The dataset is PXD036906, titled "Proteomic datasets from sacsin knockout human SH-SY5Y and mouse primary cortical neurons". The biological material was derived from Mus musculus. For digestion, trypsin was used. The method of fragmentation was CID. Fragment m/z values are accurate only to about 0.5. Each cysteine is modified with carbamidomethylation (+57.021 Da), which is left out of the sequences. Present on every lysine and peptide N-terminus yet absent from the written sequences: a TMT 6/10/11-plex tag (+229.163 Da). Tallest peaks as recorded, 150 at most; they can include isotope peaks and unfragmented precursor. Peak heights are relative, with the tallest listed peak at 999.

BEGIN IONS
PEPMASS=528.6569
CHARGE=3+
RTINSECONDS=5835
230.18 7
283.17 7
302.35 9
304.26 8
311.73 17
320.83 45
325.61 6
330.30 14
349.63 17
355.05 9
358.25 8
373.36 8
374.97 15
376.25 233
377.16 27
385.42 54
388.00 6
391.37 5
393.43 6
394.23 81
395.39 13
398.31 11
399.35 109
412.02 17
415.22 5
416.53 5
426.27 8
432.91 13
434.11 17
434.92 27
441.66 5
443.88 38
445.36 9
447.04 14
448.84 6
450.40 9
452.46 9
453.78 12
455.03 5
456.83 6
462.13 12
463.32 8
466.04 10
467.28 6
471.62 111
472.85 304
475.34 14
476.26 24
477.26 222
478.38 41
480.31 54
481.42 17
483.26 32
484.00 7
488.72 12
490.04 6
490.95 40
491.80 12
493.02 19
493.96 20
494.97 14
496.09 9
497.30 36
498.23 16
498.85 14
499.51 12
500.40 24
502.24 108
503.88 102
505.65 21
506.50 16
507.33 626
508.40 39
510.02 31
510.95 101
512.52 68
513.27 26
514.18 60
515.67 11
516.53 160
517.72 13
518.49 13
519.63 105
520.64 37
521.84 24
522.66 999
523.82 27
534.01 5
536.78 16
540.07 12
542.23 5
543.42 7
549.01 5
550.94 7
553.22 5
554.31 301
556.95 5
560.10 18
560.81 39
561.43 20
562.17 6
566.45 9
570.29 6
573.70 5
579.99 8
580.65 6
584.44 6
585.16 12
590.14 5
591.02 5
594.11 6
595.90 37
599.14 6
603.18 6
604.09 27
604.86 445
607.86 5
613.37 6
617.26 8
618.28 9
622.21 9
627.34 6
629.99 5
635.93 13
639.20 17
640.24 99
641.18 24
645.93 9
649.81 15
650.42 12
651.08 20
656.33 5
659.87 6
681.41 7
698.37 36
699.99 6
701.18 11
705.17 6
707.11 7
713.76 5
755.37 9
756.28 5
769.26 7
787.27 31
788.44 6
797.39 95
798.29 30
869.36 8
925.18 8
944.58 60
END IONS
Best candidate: QQVLVFYTK (confident, 99%)
Precursor error: +0.0 ppm
Cleavages seen: 6 of 8
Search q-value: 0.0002
Protein's organism: Mus musculus
Observed mass: 1582.949 Da
Ion assignments: 522.66 -> parent-H2O(3+), 604.86 -> b8(2+), 472.85 -> b6(2+), 554.31 -> b7(2+), 376.25 -> y1, 477.26 -> y2, 399.35 -> b5(2+), 640.24 -> y3, 797.39 -> b5, 394.23 -> y4(2+), 944.58 -> b6, 478.38 -> y2 iso1, 443.88 -> y5(2+), 698.37 -> b4, 798.29 -> b5 iso1, 377.16 -> y1 iso1, 500.40 -> y6(2+), 641.18 -> y3 iso1